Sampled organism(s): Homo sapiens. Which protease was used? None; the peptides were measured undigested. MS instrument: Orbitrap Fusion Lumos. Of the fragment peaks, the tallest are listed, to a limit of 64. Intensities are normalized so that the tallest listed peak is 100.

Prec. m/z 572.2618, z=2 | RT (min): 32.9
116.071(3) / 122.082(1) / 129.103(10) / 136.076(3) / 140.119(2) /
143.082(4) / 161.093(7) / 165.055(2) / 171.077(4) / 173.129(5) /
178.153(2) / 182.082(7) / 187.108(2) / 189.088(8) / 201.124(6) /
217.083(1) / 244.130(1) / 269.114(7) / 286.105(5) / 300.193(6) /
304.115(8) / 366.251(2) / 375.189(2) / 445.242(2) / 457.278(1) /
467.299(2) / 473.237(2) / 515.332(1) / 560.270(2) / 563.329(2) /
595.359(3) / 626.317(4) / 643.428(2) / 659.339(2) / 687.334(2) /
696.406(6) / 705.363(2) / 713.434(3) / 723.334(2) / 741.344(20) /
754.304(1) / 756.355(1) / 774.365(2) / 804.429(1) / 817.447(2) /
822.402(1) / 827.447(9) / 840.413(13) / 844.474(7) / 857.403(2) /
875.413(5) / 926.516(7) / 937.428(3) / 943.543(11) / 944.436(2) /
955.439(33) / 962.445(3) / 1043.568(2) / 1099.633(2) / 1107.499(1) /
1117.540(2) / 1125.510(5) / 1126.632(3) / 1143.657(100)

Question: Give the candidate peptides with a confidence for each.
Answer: STDVDKTGASY (secure, 99%)

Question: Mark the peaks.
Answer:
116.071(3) none / 122.082(1) none / 129.103(10) none / 136.076(3) immonium Y / 140.119(2) none /
143.082(4) none / 161.093(7) a2 / 165.055(2) none / 171.077(4) b2-H2O / 173.129(5) none /
178.153(2) none / 182.082(7) y1 / 187.108(2) none / 189.088(8) b2 / 201.124(6) none /
217.083(1) none / 244.130(1) none / 269.114(7) y2 / 286.105(5) b3-H2O / 300.193(6) none /
304.115(8) b3 / 366.251(2) none / 375.189(2) none / 445.242(2) none / 457.278(1) none /
467.299(2) none / 473.237(2) none / 515.332(1) none / 560.270(2) none / 563.329(2) none /
595.359(3) none / 626.317(4) y6 / 643.428(2) none / 659.339(2) none / 687.334(2) none /
696.406(6) none / 705.363(2) none / 713.434(3) none / 723.334(2) y7-H2O / 741.344(20) y7 /
754.304(1) none / 756.355(1) none / 774.365(2) none / 804.429(1) none / 817.447(2) none /
822.402(1) y8-H2O / 827.447(9) none / 840.413(13) y8 / 844.474(7) none / 857.403(2) b9-H2O /
875.413(5) b9 / 926.516(7) none / 937.428(3) y9-H2O / 943.543(11) none / 944.436(2) b10-H2O /
955.439(33) y9 / 962.445(3) b10 / 1043.568(2) none / 1099.633(2) none / 1107.499(1) none /
1117.540(2) none / 1125.510(5) none / 1126.632(3) none / 1143.657(100) none

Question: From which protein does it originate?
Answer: Eukaryotic translation initiation factor 2A (EIF2A, Q9BY44), residues 240 to 250.